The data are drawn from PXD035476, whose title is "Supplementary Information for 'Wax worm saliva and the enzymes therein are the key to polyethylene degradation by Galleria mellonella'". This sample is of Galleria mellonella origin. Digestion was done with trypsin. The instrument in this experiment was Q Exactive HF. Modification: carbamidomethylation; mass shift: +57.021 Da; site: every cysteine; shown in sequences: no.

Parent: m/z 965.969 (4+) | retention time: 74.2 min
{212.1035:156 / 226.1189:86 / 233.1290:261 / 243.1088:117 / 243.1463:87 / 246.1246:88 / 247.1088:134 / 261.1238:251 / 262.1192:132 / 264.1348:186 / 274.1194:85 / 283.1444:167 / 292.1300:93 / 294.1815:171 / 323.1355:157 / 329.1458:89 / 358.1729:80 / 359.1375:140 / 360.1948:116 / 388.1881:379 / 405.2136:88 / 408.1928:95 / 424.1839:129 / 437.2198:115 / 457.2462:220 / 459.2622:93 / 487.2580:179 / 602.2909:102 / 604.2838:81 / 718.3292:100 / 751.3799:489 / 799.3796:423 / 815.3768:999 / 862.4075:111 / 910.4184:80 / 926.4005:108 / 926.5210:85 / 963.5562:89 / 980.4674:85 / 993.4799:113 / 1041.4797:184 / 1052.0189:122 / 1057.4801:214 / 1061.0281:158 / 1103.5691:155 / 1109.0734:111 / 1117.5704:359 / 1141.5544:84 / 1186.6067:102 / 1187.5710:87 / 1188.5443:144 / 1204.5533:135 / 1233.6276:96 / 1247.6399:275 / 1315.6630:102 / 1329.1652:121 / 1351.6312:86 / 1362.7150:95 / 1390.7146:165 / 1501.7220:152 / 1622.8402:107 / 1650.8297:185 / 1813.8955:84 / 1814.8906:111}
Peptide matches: {"(pyro)-QYIVDNKPFGYPFDRPVTLPYYFNQPNM(ox)YFK": 0.90}
Mods: cyclisation to pyroglutamate on the N-terminus and oxidation on M28
Theoretical neutral mass: 3859.8385 Da
Share of listed intensity explained: 63%
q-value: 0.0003
Protein match: Arylphorin (LOC113516268, Q24995)
Organism: Galleria mellonella
Measured neutral mass: 3859.847 Da
Fragment annotation: y6 at 815.3768 | y6-CH4SO at 751.3799 | b3 at 388.1881 | b19++ at 1117.5704 | b21++ at 1247.6399 | internal YP-CO at 233.1290 | internal YP at 261.1238 | y3 at 457.2462 | y8 at 1057.4801 | b4 at 487.2580 | y2 at 294.1815 | b18++ at 1061.0281 | internal PN at 212.1035 | internal PNM(ox) at 359.1375 | y9 at 1204.5533 | a2 at 247.1088 | internal FN at 262.1192 | b18-H2O++ at 1052.0189 | b22++ at 1329.1652 | internal NQ at 243.1088 | a3 at 360.1948 | y8-CH4SO at 993.4799 | b19-NH3++ at 1109.0734 | y13-NH3++ at 862.4075 | y7-NH3 at 926.4005 | b5 at 602.2909 | y5 at 718.3292 | y6++ at 408.1928 | a4 at 459.2622 | internal VDN at 329.1458 | internal NK at 243.1463 | internal QP at 226.1189 | y4 at 604.2838 | internal DNK at 358.1729